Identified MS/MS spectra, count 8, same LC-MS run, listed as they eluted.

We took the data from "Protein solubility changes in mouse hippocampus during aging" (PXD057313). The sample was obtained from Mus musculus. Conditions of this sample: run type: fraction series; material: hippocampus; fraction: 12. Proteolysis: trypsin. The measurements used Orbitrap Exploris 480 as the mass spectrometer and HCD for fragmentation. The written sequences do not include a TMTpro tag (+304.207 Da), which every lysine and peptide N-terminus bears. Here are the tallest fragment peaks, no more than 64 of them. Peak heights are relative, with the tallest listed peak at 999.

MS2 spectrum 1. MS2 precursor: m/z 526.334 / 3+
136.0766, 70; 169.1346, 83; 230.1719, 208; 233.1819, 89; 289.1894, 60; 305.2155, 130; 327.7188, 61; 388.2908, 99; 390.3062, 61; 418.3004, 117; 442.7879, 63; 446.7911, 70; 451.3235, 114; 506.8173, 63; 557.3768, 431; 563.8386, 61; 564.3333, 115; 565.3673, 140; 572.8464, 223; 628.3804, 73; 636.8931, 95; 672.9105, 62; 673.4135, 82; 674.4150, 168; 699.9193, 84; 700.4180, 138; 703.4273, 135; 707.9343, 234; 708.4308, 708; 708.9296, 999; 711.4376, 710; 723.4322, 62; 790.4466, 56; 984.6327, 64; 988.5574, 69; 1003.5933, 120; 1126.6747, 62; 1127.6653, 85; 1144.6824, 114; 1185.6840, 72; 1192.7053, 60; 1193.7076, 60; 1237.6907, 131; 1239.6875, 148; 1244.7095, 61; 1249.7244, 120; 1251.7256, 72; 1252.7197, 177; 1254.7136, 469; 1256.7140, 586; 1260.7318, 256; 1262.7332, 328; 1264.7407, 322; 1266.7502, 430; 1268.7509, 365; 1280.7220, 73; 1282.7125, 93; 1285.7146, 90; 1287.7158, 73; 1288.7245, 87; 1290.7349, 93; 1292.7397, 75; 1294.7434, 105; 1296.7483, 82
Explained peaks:
y1 +K: 451.3235
y2 +N: 565.3673
y6: 1003.5933
b1 +L: 418.3004
b5^2: 442.7879
b6^2 +Q: 506.8173
b7 +N: 1126.6747
b7^2: 563.8386
y4-NH3: 790.4466
b2-NH3: 557.3768
b3-NH3^2: 327.7188
a1: 390.3062
tag ion: 305.2155
Ranking:
1. LRPVNQNK (prob. 0.90)

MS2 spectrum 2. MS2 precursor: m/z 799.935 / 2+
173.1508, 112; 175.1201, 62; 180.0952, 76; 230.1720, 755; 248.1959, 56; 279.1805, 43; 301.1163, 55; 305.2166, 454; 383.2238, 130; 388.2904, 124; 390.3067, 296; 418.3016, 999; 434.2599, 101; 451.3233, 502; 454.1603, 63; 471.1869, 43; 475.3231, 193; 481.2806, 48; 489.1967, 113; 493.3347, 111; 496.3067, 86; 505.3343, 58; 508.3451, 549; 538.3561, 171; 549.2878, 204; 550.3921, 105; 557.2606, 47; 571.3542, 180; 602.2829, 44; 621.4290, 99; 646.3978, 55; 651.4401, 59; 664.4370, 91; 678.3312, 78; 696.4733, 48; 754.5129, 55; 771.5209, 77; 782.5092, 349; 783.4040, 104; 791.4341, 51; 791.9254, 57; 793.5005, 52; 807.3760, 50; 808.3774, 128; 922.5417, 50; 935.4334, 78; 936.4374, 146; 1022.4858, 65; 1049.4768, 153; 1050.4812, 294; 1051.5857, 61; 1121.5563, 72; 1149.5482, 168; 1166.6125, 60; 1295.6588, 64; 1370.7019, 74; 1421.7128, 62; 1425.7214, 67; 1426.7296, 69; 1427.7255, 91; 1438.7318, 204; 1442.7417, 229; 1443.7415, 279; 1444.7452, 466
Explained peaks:
y1 +K: 451.3233
y2 +V: 550.3921
y3 +N: 664.4370
b1 +E: 434.2599
b2 +D: 549.2878
b3 +E: 678.3312
b4 +E: 807.3760
b5 +Q: 935.4334
b6 +N: 1049.4768
tag ion: 305.2166
Ranking:
1. EDEEQNVK (prob. 0.90)

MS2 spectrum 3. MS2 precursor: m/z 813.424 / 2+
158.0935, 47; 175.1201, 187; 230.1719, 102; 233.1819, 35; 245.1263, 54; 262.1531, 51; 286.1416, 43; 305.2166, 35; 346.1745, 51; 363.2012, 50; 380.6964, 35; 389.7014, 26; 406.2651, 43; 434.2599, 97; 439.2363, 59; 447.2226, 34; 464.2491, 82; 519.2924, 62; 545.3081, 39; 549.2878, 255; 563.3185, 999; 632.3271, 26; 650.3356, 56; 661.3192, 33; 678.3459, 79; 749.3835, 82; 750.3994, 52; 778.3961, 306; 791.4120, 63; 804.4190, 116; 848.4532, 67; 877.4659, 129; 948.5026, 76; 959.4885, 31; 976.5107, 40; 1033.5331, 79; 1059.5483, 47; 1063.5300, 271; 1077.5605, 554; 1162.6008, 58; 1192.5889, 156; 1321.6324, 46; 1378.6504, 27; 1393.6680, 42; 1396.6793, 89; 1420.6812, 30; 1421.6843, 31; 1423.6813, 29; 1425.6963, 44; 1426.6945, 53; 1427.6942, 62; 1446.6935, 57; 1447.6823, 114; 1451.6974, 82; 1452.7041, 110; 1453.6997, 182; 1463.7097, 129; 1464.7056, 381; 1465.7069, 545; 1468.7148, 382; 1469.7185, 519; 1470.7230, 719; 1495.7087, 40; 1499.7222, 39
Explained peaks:
y1 +R: 175.1201
y2 +S: 262.1531
y3 +T: 363.2012
y4 +T: 464.2491
y5 +V: 563.3185
y6 +D: 678.3459
y7 +A: 749.3835
y8 +V: 848.4532
y9 +Q: 976.5107
y10 +T: 1077.5605
y11 +D: 1192.5889
b1 +E: 434.2599
b2 +D: 549.2878
b3 +T: 650.3356
b4 +Q: 778.3961
b5 +V: 877.4659
b6 +A: 948.5026
b7 +D: 1063.5300
b8 +V: 1162.6008
y1-NH3: 158.0935
y2-NH3: 245.1263
y3-NH3: 346.1745
y4-NH3: 447.2226
y5-H2O: 545.3081
y6-NH3: 661.3192
y9-NH3: 959.4885
y10-H2O: 1059.5483
b3-H2O: 632.3271
a1: 406.2651
a4: 750.3994
p-H2O^2: 804.4190
int VAD: 286.1416
tag ion: 305.2166
Ranking:
1. EDTQVADVTTSR (prob. 0.99)

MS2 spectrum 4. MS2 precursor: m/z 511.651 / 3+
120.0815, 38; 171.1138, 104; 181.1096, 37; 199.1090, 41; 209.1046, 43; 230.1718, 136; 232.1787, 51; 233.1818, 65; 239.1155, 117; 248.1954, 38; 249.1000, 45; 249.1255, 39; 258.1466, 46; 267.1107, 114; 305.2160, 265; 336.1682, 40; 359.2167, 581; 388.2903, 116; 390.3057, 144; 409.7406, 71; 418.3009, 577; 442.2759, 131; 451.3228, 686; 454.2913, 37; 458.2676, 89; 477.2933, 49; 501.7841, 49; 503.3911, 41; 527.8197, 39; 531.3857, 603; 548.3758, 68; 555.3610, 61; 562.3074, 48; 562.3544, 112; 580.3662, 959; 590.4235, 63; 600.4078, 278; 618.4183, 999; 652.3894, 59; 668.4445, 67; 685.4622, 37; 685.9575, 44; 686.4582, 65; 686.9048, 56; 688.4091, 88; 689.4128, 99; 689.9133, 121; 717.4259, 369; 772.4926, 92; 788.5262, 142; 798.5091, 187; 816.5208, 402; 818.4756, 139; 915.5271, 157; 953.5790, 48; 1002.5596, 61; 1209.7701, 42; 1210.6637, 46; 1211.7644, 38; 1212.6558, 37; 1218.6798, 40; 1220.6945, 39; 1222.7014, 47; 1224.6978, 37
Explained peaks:
y1 +K: 451.3228
y2 +E: 580.3662
y3 +H: 717.4259
y3^2: 359.2167
y4 +T: 818.4756
y4^2: 409.7406
y5 +P: 915.5271
y5^2: 458.2676
y6 +S: 1002.5596
y6^2: 501.7841
b1 +L: 418.3009
b2 +L: 531.3857
b3 +S: 618.4183
b5 +PT: 816.5208
b6 +H: 953.5790
b6^2: 477.2933
y2-H2O: 562.3544
b3-H2O: 600.4078
b5-H2O: 798.5091
a1: 390.3057
a2: 503.3911
a3: 590.4235
a5: 788.5262
int PT-CO: 171.1138
int PT: 199.1090
int TH: 239.1155
int HE-H2O: 249.1000
int HE: 267.1107
int PTH: 336.1682
tag ion: 305.2160
Ranking:
1. LLSPTHEK (prob. 0.99)

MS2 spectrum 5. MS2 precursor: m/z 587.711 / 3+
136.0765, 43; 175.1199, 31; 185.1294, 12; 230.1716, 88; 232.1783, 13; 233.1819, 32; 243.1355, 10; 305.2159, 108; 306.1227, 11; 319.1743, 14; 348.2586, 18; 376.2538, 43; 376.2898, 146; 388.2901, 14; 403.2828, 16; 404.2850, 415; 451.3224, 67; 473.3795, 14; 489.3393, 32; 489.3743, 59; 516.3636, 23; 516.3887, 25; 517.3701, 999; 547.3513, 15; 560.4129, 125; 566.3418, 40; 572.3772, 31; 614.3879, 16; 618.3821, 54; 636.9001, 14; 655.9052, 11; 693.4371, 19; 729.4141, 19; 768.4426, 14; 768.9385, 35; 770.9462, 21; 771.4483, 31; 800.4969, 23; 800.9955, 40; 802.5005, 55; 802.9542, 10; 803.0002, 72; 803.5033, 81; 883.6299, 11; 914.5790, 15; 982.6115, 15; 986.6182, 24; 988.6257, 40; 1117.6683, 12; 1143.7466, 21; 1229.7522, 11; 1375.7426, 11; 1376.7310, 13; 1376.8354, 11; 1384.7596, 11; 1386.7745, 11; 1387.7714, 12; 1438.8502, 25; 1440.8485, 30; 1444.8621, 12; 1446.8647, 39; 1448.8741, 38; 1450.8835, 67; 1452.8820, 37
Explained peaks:
y1 +K: 451.3224
y2 +K: 883.6299
y4 +PY: 1143.7466
y4^2: 572.3772
y5^2 +E: 636.9001
y6^2 +I: 693.4371
b1 +A: 376.2538
b2 +I: 489.3393
b3 +E: 618.3821
b6^2 +PYK: 655.9052
a1: 348.2586
immonium Y: 136.0765
tag ion: 305.2159
Ranking:
1. AIEPYKK (prob. 0.90)

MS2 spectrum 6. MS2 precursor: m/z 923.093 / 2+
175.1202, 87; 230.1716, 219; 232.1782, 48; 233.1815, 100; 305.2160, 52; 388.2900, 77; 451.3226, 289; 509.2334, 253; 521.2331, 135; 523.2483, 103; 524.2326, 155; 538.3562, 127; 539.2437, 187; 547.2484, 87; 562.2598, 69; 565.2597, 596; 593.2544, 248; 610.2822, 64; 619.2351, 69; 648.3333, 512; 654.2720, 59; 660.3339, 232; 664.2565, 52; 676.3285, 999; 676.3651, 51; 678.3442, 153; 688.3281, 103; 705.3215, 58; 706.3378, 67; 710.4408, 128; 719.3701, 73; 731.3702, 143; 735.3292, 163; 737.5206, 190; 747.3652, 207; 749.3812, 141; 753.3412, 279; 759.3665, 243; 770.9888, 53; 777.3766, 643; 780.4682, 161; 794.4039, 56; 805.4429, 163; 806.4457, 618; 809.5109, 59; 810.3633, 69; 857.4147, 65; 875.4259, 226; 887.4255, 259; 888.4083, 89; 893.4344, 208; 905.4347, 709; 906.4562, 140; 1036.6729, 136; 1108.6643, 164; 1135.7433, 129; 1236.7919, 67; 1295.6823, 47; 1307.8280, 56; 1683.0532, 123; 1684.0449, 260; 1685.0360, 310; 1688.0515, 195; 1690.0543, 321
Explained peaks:
y1 +K: 451.3226
y2 +S: 538.3562
y4 +TA: 710.4408
y5 +V: 809.5109
y8 +GEL: 1108.6643
b1 +K: 737.5206
b4 +GEL: 1036.6729
b5 +V: 1135.7433
b6 +T: 1236.7919
b7 +A: 1307.8280
tag ion: 305.2160
Ranking:
1. KGELVTASK (prob. 0.90)

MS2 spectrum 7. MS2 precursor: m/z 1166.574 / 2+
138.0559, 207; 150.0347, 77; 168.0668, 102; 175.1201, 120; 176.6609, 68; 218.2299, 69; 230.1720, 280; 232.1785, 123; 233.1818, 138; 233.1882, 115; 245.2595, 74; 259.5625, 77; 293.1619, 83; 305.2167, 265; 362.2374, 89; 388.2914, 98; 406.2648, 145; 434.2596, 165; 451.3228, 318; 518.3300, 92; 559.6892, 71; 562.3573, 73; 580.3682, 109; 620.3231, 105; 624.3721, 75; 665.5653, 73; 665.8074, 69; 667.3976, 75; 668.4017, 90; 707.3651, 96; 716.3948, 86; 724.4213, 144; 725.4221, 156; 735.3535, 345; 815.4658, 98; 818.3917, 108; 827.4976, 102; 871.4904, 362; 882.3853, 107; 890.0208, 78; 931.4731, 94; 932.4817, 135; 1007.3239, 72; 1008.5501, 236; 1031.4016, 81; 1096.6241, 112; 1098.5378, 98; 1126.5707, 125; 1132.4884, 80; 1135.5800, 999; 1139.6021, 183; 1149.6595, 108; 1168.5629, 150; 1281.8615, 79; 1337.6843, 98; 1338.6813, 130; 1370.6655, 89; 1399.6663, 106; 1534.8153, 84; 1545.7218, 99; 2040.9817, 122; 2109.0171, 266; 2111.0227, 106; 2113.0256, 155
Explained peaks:
y1 +K: 451.3228
y2 +E: 580.3682
y3 +S: 667.3976
y4 +G: 724.4213
y5 +F: 871.4904
y6 +H: 1008.5501
y9 +AEE: 1337.6843
b1 +E: 434.2596
b3 +GE: 620.3231
b4 +D: 735.3535
b5 +M(ox): 882.3853
y2-H2O: 562.3573
b5-CH4SO: 818.3917
b6-CH4SO: 931.4731
a1: 406.2648
tag ion: 305.2167
y9 M+1: 1338.6813
Ranking:
1. EGEDM(ox)IAEEHFGSEK (prob. 0.99)

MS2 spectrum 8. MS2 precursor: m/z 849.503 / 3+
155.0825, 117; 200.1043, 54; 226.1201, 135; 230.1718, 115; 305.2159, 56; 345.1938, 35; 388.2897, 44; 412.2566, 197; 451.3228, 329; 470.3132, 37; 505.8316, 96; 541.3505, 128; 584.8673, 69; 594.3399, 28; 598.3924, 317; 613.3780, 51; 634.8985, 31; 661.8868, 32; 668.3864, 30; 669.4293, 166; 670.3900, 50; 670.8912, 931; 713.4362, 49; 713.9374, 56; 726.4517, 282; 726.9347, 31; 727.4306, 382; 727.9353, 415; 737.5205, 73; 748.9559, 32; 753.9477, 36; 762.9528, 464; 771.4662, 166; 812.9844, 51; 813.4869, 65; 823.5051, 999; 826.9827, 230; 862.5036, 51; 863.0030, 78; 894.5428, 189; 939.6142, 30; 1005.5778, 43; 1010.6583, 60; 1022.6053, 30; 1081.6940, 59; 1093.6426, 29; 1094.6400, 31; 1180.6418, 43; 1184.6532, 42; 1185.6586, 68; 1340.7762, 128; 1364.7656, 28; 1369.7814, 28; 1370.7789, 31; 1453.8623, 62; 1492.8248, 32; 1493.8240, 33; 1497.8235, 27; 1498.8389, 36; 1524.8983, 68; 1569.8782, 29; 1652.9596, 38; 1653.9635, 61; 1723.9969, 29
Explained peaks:
y1 +K: 451.3228
y2 +F: 598.3924
y3 +A: 669.4293
y4 +G: 726.4517
y5 +P: 823.5051
y5^2: 412.2566
y6 +A: 894.5428
y7 +Q: 1022.6053
y8 +A: 1093.6426
b1 +K: 737.5205
b3 +TT: 939.6142
b3^2: 470.3132
b4 +A: 1010.6583
b4^2: 505.8316
b5 +A: 1081.6940
b5^2: 541.3505
b6^2 +S: 584.8673
b7^2 +G: 613.3780
b8 +D: 1340.7762
b8^2: 670.8912
b9 +L: 1453.8623
b9^2: 727.4306
b10 +A: 1524.8983
b10^2: 762.9528
b11 +Q: 1652.9596
b11^2: 826.9827
b12 +A: 1723.9969
b12^2: 862.5036
y7-NH3: 1005.5778
b8-H2O^2: 661.8868
b10-H2O^2: 753.9477
int PG: 155.0825
int AQ: 200.1043
int APG: 226.1201
tag ion: 305.2159
b9^2 M+1: 727.9353
b12^2 M+1: 863.0030
y8 M+1: 1094.6400
b11 M+1: 1653.9635
Ranking:
1. KTTAASGDLAQAPGAFK (prob. 0.99)